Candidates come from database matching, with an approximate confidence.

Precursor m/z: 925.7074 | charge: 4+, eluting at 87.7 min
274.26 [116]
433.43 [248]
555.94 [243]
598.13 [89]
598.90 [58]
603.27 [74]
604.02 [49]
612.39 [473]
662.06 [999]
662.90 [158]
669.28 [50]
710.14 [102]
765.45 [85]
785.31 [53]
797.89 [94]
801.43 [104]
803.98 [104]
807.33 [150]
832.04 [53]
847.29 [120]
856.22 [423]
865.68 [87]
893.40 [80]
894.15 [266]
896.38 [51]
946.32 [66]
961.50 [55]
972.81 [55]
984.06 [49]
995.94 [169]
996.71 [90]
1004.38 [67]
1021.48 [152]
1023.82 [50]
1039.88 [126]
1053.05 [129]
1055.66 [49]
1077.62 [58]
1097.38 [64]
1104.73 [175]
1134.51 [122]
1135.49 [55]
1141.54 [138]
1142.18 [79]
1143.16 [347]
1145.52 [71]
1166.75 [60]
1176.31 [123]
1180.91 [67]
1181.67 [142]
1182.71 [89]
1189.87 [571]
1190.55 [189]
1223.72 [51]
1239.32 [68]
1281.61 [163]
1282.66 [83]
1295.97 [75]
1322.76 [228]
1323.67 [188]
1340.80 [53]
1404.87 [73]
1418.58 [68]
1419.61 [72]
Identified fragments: y2 +VR 274.26, y6 765.45, y7 +Q 893.40, y8 +Q 1021.48, y9 +I 1134.51, y10 +F 1281.61, y11 +H 1418.58, y16++ 984.06, y20++ 1189.87, y21++ +V 1239.32, b3 +[+229.1629]-K[+229.1629]YD 865.68, b3++ 433.43, b6++ +GST 555.94, b7 +I 1223.72, b7++ 612.39, b8 +V 1322.76, b8++ 662.06, b15++ 995.94, b16++ +Y 1077.62, b18+++ +QH 807.33, b19+++ +F 856.22, b20+++ +I 894.15, b25+++ 1104.73, b26+++ +D 1143.16, b27+++ +V 1176.31, y8-NH3 1004.38, y9 isotope 1135.49, y10 isotope 1282.66, b8 isotope 1323.67, y11 isotope 1419.61
Best candidate: [+229.1629]-K[+229.1629]YDGSTIVPGEQGAEYQHFIQQC[+57.0215]TDDVR (0.99)
Modified residues: a TMT 6/10/11-plex tag on the N-terminus, a TMT 6/10/11-plex tag on K1 and carbamidomethylation on C23 | Theoretical neutral mass: 3698.8041 Da | Matched intensity: 68% | Backbone bonds with an ion: 16 of 27 | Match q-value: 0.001 | Source protein: Coactosin-like protein (COTL1, Q14019) | Location: 30-57

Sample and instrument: Source organism: Homo sapiens. Recorded for this sample: fraction: 2. Proteins were cut into peptides with trypsin. Acquisition details: instrument Orbitrap Fusion Lumos, fragmentation CID. Fragment m/z values are accurate only to about 0.5.